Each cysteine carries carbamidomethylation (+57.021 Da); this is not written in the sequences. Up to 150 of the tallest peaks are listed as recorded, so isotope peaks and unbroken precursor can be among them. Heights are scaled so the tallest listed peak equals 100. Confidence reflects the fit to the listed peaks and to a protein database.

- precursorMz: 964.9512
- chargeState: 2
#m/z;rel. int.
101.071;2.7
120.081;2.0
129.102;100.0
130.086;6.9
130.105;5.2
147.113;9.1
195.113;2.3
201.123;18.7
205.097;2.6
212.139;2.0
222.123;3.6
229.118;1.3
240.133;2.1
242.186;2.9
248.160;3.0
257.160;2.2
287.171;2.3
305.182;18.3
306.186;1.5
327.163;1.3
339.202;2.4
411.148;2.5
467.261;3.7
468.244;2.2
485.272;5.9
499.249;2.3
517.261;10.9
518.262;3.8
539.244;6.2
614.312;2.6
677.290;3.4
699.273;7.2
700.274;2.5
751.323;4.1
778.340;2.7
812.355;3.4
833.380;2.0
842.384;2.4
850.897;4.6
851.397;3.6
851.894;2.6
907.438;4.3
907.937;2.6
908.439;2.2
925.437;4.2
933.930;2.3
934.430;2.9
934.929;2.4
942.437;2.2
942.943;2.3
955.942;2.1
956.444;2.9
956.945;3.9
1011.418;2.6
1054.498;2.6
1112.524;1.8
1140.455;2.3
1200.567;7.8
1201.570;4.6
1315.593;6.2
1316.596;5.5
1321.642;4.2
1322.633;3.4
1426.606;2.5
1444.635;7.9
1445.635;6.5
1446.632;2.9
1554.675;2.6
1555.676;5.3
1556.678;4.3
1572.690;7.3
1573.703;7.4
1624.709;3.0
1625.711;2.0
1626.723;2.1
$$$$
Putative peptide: DLKQEDFQLLCPDGTK and a sodium ion in place of a proton (+21.982 Da), position not fixed by the fragments
Match probability: 90%
Peaks accounted for: 101.071: imm. Q; 120.081: imm. F; 129.102: y1-18; 130.086: y1-17; 130.105: y1-18+i; 147.113: y1; 201.123: a2; 229.118: b2; 242.186: int. LK; 248.160: y2; 257.160: int. KQ; 287.171: y3-18; 305.182: y3; 306.186: y3+i; 339.202: b3-18; 467.261: b4-18; 468.244: b4-17; 485.272: b4; 539.244: y5; 614.312: b5; 699.273: y6; 700.274: y6+i; 778.340: y13-17^2; 812.355: y7; 842.384: y14-17^2; 850.897: y14^2; 851.397: y14^2+i; 851.894: y14^2+2i; 907.438: y15^2; 907.937: y15^2+i; 908.439: y15^2+2i; 925.437: y8; 955.942: prec-18^2; 956.444: prec-17^2; 956.945: prec-17^2+i; 1200.567: y10; 1201.570: y10+i; 1315.593: y11; 1316.596: y11+i; 1444.635: y12; 1445.635: y12+i; 1446.632: y12+2i; 1554.675: y13-18; 1555.676: y13-17; 1556.678: y13-17+i; 1572.690: y13; 1573.703: y13+i

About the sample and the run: Sample from Rattus norvegicus. The peptides result from digestion with trypsin.